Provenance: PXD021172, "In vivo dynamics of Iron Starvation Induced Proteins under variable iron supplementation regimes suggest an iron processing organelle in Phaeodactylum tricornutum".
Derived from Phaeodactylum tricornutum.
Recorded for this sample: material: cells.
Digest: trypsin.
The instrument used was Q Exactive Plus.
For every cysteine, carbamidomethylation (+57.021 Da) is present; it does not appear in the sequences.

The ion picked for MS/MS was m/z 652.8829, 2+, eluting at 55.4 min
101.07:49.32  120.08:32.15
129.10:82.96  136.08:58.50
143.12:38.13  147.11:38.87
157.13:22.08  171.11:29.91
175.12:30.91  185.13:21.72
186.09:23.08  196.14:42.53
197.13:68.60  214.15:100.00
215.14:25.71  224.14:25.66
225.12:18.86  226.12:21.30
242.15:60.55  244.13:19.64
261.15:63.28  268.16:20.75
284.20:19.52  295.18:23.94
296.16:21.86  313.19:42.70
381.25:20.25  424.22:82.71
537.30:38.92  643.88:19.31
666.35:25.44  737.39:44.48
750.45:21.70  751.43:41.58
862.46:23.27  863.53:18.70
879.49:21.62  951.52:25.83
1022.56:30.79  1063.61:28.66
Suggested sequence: QLALQTLIYNK
Chance of being right: 0.99
Not ruled out: none close
PTMs: none
Theoretical neutral mass: 1303.7500 Da
Error: +1.0 ppm
Share of listed intensity explained: 72%
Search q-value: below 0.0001
Neutral mass: 1303.751 Da
Peak annotations:
101.07:49.32[a1]  120.08:32.15[?]
129.10:82.96[y1-H2O]  136.08:58.50[Y immonium]
143.12:38.13[?]  147.11:38.87[y1]
157.13:22.08[internal-LA-CO]  171.11:29.91[?]
175.12:30.91[?]  185.13:21.72[internal-LA]
186.09:23.08[?]  196.14:42.53[?]
197.13:68.60[internal-TL-H2O]  214.15:100.00[a2]
215.14:25.71[internal-TL]  224.14:25.66[b2-H2O]
225.12:18.86[b2-NH3]  226.12:21.30[?]
242.15:60.55[b2]  244.13:19.64[y2-NH3]
261.15:63.28[y2]  268.16:20.75[?]
284.20:19.52[?]  295.18:23.94[b3-H2O]
296.16:21.86[b3-NH3]  313.19:42.70[b3]
381.25:20.25[?]  424.22:82.71[y3]
537.30:38.92[y4]  643.88:19.31[precursor-H2O++]
666.35:25.44[?]  737.39:44.48[?]
750.45:21.70[b7-H2O]  751.43:41.58[y6]
862.46:23.27[y7-NH3]  863.53:18.70[b8-H2O]
879.49:21.62[y7]  951.52:25.83[?]
1022.56:30.79[?]  1063.61:28.66[y9]